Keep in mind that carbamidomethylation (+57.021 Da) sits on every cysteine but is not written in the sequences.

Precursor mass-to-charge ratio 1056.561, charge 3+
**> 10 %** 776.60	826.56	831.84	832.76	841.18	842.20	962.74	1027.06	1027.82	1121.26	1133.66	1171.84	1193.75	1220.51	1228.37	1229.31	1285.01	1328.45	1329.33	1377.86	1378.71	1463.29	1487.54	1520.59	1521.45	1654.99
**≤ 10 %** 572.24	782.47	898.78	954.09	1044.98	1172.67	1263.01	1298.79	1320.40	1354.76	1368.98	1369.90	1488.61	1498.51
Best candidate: KDGLVSLLTTSEGADEPQRLQFPLPTAQR (prob. 0.99)
Mods: none
Molecular formula: C138H227N39O46
Monoisotopic mass: 3166.6622 Da
Matched intensity: 72%
Cleavages seen: 13 of 28
From protein: Galactokinase (GALK1, P51570)
Location: 69-97
Species: Homo sapiens
Neutral mass: 3166.661 Da
Residues whose order the peaks leave open: D2-L4, T10-S11, G13-D15, P17-F22, P23-L24, P25-R29
Assigned peaks: 572.24 = y5; 782.47 = y7; 776.60 = y13++; 841.18 = y14++; 962.74 = y17++; 1027.06 = y18++; 1121.26 = y20++; 1171.84 = y21++; 1228.37 = y22++; 1285.01 = y23++; 1328.45 = y24++; 1377.86 = y25++; 1520.59 = y28++; 826.56 = b8; 1193.75 = b22++; 1298.79 = b24++; 1368.98 = y25-H2O++; 1354.76 = b14-H2O; 898.78 = y15++ or b25+++

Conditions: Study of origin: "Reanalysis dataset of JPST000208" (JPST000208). Organism of origin: Homo sapiens. Experimental condition: material: cultured cells; health: colorectal cancer; mixed cell lines: SW480 (non-metastatic) and SW620 (metastatic). Proteolysis was carried out with trypsin. Spectrometer: LTQ Orbitrap Velos. Low-resolution MS/MS; allow 0.5 m/z on fragment masses.